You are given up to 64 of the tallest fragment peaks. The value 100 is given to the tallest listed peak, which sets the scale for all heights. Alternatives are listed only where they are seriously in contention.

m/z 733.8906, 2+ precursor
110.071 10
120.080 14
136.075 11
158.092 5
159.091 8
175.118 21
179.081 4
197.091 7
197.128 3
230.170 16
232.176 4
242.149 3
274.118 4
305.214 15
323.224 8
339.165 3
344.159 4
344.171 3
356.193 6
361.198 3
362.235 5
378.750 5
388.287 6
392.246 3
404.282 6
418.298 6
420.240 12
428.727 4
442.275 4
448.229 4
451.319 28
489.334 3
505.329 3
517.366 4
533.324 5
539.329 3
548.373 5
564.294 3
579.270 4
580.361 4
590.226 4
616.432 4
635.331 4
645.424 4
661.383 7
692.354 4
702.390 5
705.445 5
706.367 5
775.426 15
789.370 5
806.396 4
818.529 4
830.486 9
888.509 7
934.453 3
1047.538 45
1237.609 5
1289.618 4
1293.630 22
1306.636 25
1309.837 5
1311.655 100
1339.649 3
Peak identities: 175.118 [y1], 361.198 [y2], 448.229 [y3], 579.270 [y4], 692.354 [y5], 806.396 [y6], 934.453 [y7], 1047.538 [y8], 420.240 [b1], 533.324 [b2], 661.383 [b3], 775.426 [b4], 888.509 [b5], 158.092 [y1-NH3], 344.171 [y2-NH3], 789.370 [y6-NH3], 392.246 [a1], 505.329 [a2], 356.193 [int. LQN], 159.091 [imm(W)], 305.214 [intact tag]
Ranking: {"[TMTpro]-DLQNLMSWR": 0.99}
PTMs: a TMTpro tag on the N-terminus
Formula: C58[13C]7H104N16[15N]2O18S
Matched intensity: 32%
Backbone bonds with an ion: 8 of 8
Stretches of unproven order: none

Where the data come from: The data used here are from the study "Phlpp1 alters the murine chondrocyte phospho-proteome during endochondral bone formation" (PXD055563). The specimen is from Mus musculus. Recorded for this sample: material: chondrocytes; extract: total protein (unenriched); fraction: 01. Digestion of the proteins employed trypsin. Source instrument: Orbitrap Fusion Lumos.